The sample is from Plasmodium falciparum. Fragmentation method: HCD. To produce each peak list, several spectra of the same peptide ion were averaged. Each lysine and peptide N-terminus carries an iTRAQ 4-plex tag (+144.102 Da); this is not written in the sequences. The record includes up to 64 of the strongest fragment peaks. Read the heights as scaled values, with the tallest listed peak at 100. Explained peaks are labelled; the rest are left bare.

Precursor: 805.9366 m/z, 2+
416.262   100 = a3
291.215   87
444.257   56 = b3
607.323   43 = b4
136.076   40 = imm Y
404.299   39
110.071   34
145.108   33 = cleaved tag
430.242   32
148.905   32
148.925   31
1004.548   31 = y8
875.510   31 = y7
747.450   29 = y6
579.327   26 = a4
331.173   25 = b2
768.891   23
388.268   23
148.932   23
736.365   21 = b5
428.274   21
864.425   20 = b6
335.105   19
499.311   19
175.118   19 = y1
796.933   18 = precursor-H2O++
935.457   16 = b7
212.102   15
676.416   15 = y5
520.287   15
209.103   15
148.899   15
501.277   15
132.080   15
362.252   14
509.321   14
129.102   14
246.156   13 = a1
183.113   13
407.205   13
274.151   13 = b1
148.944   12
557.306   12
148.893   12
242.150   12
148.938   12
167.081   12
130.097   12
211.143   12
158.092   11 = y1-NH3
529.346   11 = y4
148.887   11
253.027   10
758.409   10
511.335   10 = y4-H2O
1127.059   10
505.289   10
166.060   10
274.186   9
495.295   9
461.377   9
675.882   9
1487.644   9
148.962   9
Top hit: EGLYEQAFQLLR
Certainty: 99%
Mods: only the fixed ones
Molecular formula: C71[13C]3H115N18[15N]O21
Calculated mass: 1609.8586 Da
Bonds covered: 9 of 11
Residues whose order the peaks leave open: Q9-L11